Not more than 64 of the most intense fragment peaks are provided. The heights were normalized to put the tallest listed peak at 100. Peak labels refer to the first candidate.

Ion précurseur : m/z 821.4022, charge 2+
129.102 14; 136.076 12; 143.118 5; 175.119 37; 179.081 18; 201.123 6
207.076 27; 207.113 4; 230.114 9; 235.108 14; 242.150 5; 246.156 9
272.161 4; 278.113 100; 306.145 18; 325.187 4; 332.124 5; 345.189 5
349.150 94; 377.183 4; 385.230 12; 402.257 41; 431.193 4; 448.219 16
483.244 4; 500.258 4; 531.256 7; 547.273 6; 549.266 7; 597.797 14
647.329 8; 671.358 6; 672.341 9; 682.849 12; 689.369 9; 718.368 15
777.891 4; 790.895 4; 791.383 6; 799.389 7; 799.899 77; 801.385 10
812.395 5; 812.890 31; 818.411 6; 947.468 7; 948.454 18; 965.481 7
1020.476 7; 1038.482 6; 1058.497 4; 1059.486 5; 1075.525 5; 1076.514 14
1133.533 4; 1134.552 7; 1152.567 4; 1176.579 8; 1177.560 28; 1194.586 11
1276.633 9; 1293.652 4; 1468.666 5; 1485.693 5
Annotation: 175.119 = y1 +R, 402.257 = y3 +AR, 689.369 = y6 +ATD, 818.411 = y7 +E, 965.481 = y8 +F, 483.244 = y8++, 547.273 = y9++ +Q, 1194.586 = y10 +T, 597.797 = y10++, 1293.652 = y11 +V, 647.329 = y11++, 682.849 = y12++ +A, 718.368 = y13++ +A, 207.076 = b1 +[+43.0058]-Y, 278.113 = b2 +A, 349.150 = b3 +A, 448.219 = b4 +V, 549.266 = b5 +T, 385.230 = y3-NH3, 500.258 = y4-NH3, 671.358 = y6-H2O, 672.341 = y6-NH3, 801.385 = y7-NH3, 947.468 = y8-H2O, 948.454 = y8-NH3, 1075.525 = y9-H2O, 1076.514 = y9-NH3, 1176.579 = y10-H2O, 1177.560 = y10-NH3, 1276.633 = y11-NH3, 531.256 = b5-H2O, 179.081 = a1, 812.395 = prec-H2O++, 812.890 = prec-NH3++, 201.123 = internal-VT, 230.114 = internal-TQ, 242.150 = internal-AAV, 272.161 = internal-AVT, 377.183 = internal-TQF, 136.076 = Y immonium
Suggested sequence: [+43.0058]-YAAVTQFEATDARR - 99%
PTMs: carbamylation on the N-terminus
Theoretical neutral mass: 1640.7907 Da
Mass error: -0.5 ppm
Order not fixed by the main ion series: A9-D11, A12-R13

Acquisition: The sample comes from Homo sapiens. Recorded for this sample: clinical group: histologically normal; time: fetal; material: ovary; extract: basic reversed-phase peptide fractionation; method: basic reversed-phase fractionation, LTQ Orbitrap Elite; fraction: 04. Cleavage enzyme: trypsin. The fragments were produced by HCD.